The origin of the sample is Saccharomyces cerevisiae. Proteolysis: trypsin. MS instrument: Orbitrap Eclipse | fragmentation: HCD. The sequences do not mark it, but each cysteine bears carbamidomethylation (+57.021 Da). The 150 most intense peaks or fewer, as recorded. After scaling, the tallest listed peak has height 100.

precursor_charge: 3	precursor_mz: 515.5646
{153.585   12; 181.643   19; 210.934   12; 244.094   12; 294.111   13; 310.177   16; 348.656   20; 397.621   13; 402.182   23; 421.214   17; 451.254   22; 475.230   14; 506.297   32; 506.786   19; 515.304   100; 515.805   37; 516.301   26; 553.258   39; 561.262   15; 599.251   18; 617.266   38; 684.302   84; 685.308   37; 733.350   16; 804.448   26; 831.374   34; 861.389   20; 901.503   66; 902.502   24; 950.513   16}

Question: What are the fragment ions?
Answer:
DQ internal: 244.09
y2: 310.18
b6-18^2: 348.66
b3: 402.18
y3-17: 421.21
y4: 553.26
b5-18: 599.25
b5: 617.27
y5: 684.30
y5 iso1: 685.31
y6: 831.37
b7: 861.39

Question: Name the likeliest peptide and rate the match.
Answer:
#1 TYHQSPFMDQYK [confident, 99%]

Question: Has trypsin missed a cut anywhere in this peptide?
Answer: Zero missed sites.

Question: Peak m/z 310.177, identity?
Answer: The identity of the m/z 310.177 peak is y2: the last 2 residues (YK), charge 1+.